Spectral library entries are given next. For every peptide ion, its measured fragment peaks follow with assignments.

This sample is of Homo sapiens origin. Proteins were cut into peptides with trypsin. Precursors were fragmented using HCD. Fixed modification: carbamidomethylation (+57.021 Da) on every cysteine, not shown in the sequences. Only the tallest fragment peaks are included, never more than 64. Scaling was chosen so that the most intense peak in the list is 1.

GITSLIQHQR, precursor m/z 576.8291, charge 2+
mz:211.8006 int:1.000
mz:355.0693 int:0.837
mz:110.0716 int:0.805 <Imm-H>
mz:211.8074 int:0.788
mz:681.3796 int:0.780 <y_5>
mz:491.7746 int:0.627 <y_8++>
mz:143.1179 int:0.520 <a_2>
mz:881.4936 int:0.508 <y_7>
mz:568.2938 int:0.463 <y_4>
mz:982.5433 int:0.425 <y_8>
mz:567.2894 int:0.334
mz:175.1190 int:0.295 <y_1>
mz:211.8122 int:0.280
mz:239.0949 int:0.267
mz:171.1128 int:0.253 <b_2>
mz:299.0607 int:0.223
mz:211.7965 int:0.200
mz:440.2357 int:0.130 <y_3>
mz:211.8242 int:0.127
mz:211.8201 int:0.123
mz:275.1246 int:0.122
mz:211.8282 int:0.117
mz:526.7619 int:0.116
mz:454.2654 int:0.108 <b_5-H2O>
mz:303.1772 int:0.107 <y_2>
mz:341.1817 int:0.099 <b_4-H2O>
mz:136.0758 int:0.096
mz:211.8161 int:0.094
mz:272.1602 int:0.091 <b_3>
mz:794.4616 int:0.089 <y_6>
mz:483.2476 int:0.086
mz:823.4095 int:0.086
mz:285.0096 int:0.081
mz:686.3499 int:0.080
mz:211.8366 int:0.075
mz:470.2633 int:0.074
mz:1071.1831 int:0.072
mz:1059.1643 int:0.072
mz:373.0808 int:0.072
mz:567.8226 int:0.070 <precursor-H2O++>
mz:1014.3292 int:0.068
mz:441.2515 int:0.068 <y_7++>
mz:284.1602 int:0.066
mz:875.7997 int:0.066
mz:104.0531 int:0.066
mz:385.6259 int:0.066
mz:174.9815 int:0.065
mz:114.2443 int:0.064
mz:1005.5149 int:0.064
mz:397.7339 int:0.064 <y_6++>
mz:165.5337 int:0.063
mz:106.1440 int:0.062
mz:472.2762 int:0.062 <b_5>
mz:112.4868 int:0.059
mz:440.0155 int:0.059
mz:280.5627 int:0.058
mz:227.1400 int:0.058
mz:209.7825 int:0.058
mz:135.5423 int:0.057
mz:353.2190 int:0.057
mz:129.1022 int:0.056
mz:118.9388 int:0.055
mz:148.3094 int:0.054
mz:198.6809 int:0.054
Confidence in the match: very high, 99%